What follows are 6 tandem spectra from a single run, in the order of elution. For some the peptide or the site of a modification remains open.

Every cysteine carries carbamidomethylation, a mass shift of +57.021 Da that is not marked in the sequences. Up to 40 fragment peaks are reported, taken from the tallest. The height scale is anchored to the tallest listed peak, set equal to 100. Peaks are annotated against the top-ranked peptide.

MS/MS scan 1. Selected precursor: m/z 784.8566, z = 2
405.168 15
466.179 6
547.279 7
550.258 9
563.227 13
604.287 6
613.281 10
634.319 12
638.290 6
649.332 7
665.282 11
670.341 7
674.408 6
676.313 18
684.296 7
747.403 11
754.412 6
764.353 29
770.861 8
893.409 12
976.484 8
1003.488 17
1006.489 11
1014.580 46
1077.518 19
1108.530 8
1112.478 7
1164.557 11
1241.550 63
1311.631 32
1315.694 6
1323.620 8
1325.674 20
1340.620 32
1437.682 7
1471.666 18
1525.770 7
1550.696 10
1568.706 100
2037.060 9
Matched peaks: nothing assigned
Candidate peptides: no peptide assigned

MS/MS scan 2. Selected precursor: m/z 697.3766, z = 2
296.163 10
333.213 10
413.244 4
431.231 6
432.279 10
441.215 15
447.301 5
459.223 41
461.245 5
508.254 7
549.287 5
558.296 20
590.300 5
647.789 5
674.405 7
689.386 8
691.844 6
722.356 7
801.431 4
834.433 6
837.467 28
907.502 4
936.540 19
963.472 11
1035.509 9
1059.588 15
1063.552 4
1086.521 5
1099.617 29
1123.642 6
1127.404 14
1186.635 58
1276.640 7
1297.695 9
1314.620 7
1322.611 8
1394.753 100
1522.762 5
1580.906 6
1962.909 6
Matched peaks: nothing assigned
Candidate peptides: none found

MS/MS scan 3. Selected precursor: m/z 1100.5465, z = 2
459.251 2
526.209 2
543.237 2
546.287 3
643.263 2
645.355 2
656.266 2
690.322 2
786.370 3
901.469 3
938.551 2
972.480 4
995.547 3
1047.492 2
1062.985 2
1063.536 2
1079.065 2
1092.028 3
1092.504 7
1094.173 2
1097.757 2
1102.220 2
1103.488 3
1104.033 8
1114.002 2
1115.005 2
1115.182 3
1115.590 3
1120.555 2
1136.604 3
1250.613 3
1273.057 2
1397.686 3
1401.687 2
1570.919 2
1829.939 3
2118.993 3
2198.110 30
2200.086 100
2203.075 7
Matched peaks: nothing assigned
Candidate peptides: not identified

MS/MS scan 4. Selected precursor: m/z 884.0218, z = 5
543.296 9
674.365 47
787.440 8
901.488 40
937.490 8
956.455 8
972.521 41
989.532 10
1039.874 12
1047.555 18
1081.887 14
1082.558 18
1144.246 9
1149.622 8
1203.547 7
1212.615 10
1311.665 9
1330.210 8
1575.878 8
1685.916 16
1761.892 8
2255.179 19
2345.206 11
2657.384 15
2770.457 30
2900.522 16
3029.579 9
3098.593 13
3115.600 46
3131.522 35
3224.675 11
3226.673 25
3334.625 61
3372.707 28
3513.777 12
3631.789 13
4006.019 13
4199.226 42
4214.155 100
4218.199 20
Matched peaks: nothing assigned
Candidate peptides: none found
Seems to contain ions of: GFPIKEDFLEQSEQLFGAKPVSLTGKQEDDLANINQWVK, charge 5, m/z 884.66; its peaks: y5 674.365, y7 901.488, y8 972.521, b9 1047.555, y20 2255.179, y28 3115.600, y30 3372.707

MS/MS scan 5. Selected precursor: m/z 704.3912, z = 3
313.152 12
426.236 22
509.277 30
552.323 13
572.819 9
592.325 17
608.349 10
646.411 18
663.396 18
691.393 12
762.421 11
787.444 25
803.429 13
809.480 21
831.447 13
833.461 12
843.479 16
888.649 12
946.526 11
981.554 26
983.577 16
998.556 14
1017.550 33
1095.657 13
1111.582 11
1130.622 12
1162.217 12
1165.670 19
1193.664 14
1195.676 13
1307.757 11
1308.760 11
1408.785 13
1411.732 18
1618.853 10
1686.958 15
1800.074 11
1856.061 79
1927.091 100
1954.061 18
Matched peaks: nothing assigned
Candidate peptides: unknown

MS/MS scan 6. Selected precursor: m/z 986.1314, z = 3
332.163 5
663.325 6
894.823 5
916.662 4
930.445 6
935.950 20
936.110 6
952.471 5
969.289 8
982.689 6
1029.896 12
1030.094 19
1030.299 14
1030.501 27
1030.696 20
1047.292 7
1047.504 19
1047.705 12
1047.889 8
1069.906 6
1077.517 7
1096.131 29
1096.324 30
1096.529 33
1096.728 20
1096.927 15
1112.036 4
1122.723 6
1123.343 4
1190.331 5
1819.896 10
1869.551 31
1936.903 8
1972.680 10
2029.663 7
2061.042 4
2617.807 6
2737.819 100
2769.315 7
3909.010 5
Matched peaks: nothing assigned
Candidate peptides: none found

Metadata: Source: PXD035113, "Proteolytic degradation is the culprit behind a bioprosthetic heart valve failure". Sample species: Homo sapiens. Proteolytic enzyme: trypsin. Measurements were performed with maXis as the instrument.